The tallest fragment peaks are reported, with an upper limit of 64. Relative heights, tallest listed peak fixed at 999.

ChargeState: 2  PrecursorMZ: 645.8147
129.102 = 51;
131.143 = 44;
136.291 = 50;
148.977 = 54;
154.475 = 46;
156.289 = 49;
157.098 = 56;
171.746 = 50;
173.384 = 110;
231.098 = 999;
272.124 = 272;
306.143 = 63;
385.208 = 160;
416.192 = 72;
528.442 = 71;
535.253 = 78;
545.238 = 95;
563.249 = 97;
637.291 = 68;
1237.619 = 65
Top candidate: GVDLISFAAGEPD
How sure: 0.85
Modified residues: none; Error: +0.7 ppm; Share of listed intensity explained: 65%; Cleavages seen: 4 of 12; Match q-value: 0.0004; Taxon: Ferrimicrobium acidiphilum; Neutral mass: 1289.615 Da; Residues whose order the peaks leave open: G1-V2, I5-E11, P12-D13
Annotation:
- y2, 231.098
- b2, 157.098
- b3, 272.124
- b4, 385.208
- a2, 129.102
- precursor-NH3²⁺, 637.291
- internal SFA, 306.143

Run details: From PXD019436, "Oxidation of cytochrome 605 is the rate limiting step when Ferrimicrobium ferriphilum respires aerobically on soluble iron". Organism: Ferrimicrobium acidiphilum DSM 19497. Recorded for this sample: strain: DSM 19497; material: cells. The digesting enzyme was trypsin. Acquired on Orbitrap Fusion with HCD.